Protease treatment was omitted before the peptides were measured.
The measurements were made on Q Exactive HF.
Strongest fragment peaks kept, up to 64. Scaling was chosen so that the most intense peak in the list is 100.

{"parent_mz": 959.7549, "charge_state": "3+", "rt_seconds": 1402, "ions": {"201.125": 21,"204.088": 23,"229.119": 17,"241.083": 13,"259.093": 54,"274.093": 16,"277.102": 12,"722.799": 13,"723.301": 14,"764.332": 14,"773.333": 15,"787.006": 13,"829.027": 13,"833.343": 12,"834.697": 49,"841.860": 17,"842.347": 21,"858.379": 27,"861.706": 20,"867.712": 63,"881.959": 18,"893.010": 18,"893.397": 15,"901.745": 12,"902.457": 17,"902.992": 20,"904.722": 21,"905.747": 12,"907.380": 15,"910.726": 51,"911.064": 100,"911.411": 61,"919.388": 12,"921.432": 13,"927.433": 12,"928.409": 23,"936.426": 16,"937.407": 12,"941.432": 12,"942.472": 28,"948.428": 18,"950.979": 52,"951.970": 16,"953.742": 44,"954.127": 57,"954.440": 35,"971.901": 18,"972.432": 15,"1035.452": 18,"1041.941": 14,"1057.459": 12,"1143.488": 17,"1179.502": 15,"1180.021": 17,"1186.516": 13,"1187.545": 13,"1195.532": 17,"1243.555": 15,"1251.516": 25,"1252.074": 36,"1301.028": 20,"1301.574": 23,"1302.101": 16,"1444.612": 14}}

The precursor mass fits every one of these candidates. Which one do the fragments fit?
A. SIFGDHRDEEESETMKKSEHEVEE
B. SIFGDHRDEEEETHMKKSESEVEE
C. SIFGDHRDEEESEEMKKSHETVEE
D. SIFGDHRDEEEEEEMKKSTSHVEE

Candidate B, SIFGDHRDEEEETHMKKSESEVEE.

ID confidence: firm, 99%
Assignments:
277.10,y2
936.43,y8
1195.53,y10
1179.50,y19++
201.13,b2
928.41,b8
1057.46,b9
1186.52,b10
1444.61,b12
722.80,b12++
773.33,b13++
841.86,b14++
907.38,b15++
1035.45,b17++
1143.49,b19++
259.09,y2-H2O
919.39,y8-NH3
911.41,b8-NH3
764.33,b13-H2O++
833.34,b14-NH3++
953.74,prec-H2O+++
723.30,b12++ M+1